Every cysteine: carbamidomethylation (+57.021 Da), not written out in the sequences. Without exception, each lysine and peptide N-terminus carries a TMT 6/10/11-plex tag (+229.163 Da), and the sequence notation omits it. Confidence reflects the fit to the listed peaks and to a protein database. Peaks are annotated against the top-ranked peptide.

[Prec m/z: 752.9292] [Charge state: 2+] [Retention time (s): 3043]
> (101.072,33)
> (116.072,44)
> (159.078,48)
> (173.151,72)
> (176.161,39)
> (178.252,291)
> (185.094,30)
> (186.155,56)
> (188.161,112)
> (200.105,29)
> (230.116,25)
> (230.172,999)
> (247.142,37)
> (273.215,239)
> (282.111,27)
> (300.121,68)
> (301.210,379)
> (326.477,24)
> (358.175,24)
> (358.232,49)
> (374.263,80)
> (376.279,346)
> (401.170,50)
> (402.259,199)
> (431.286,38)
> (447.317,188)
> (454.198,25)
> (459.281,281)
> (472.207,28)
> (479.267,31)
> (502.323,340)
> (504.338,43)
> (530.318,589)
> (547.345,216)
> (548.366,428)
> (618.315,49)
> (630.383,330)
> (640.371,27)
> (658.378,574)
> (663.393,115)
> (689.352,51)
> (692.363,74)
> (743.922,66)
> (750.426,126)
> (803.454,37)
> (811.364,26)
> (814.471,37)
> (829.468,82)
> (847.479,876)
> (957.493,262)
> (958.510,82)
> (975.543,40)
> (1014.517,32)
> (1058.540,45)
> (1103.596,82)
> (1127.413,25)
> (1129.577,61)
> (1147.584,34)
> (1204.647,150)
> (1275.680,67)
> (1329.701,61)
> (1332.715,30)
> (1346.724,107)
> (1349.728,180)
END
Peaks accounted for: 101.07 is immonium Q, 159.08 is int TG, 185.09 is int PS, 200.11 is int AQ, 230.12 is int TGA, 230.17 is cleaved tag, 273.22 is a1, 282.11 is int PSD-H2O, 300.12 is int PSD, 301.21 is b1, 358.18 is int TGAQ, 374.26 is a2, 376.28 is y1, 401.17 is int PSDT, 402.26 is b2, 431.29 is a3, 447.32 is y2, 459.28 is b3, 472.21 is int PSDTA, 479.27 is y7-H2O++, 502.32 is a4, 530.32 is b4, 548.37 is y3, 630.38 is a5, 640.37 is b5-H2O, 658.38 is b5, 663.39 is y4, 743.92 is precursor-H2O++, 750.43 is y5, 829.47 is y6-H2O, 847.48 is y6, 957.49 is b8, 958.51 is y7-NH3, 975.54 is y7, 1058.54 is b9, 1103.60 is y9, 1129.58 is b10, 1204.65 is y10
Candidates:
1. ATGAQPSDTAK: 0.99
PTMs: only the fixed ones; Formula: C58[13C]8H111N15[15N]2O22; Calculated monoisotopic mass: 1503.8299 Da; Protein match: Small ribosomal subunit protein bS16 (rpsP, B8FRL6); Residues: 61-71; Precursor neutral mass: 1503.844 Da; Residues whose order the peaks leave open: none

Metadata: The material is from Desulfitobacterium hafniense DCB-2. Recorded for this sample: strain: DCB-2; material: cells; extract: OFF-Gel peptide fraction; fraction: 07. Proteins were proteolysed with trypsin. Mass spectrometer: Orbitrap Fusion Lumos. Fragmentation method: HCD.